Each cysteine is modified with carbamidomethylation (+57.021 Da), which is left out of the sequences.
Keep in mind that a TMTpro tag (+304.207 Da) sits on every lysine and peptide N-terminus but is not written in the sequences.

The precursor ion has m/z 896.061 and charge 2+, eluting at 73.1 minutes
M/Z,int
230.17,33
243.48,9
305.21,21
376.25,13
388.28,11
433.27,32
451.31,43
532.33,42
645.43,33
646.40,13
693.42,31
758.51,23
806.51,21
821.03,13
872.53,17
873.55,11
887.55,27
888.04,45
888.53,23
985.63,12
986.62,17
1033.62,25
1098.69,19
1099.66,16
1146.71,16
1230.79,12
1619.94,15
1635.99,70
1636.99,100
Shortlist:
1. QVIINLINQK (confidence 99%)
Chemical formula: C69[13C]14H145N17[15N]4O21; Explained intensity: 40%; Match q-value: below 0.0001; Species: Homo sapiens; Neutral mass: 1790.107 Da
Identified fragments: 433.27: b1 | 532.33: b2 | 645.43: b3 | 693.42: y3 | 758.51: b4 | 806.51: y4 | 887.55: prec-NH3++ | 888.04: prec-NH3++ M+1 | 985.63: b6 | 1033.62: y6 | 1146.71: y7

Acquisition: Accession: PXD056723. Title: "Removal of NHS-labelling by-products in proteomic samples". Species in the dataset: Homo sapiens and Bos taurus. Sample conditions: strain: Expi293; material: cell line tryptic peptides; treatment: Tris quench. The digestion used trypsin. How were the spectra acquired? On Orbitrap Ascend, using HCD.